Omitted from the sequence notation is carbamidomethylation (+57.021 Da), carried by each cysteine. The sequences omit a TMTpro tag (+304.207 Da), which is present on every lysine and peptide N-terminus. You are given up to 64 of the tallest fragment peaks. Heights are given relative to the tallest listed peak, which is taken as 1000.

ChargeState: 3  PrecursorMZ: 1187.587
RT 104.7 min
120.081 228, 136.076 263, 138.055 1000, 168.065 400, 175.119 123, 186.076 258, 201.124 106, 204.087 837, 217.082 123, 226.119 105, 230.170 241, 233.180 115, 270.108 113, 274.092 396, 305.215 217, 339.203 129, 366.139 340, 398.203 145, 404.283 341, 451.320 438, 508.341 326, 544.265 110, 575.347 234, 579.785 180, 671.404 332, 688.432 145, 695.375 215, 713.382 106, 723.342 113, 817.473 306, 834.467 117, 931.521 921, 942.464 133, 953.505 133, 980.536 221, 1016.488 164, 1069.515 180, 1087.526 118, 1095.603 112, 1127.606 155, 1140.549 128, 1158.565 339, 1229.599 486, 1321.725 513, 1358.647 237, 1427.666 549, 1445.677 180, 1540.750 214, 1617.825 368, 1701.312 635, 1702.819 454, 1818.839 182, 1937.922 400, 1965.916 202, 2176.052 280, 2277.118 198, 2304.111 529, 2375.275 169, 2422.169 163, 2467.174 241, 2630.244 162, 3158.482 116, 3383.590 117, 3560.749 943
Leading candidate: unknown
Neutral mass: 3559.739 Da

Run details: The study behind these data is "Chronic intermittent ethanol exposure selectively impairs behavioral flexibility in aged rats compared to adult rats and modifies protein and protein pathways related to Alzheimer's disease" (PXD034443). Taxonomy: Rattus norvegicus. Conditions of this sample: material: hippocampus; time: young adult (8 weeks old at start); tmt mix: ethanol gavage and water gavage rats; fraction: 21. The protein sample was treated with trypsin for digestion. Acquired on Q Exactive HF.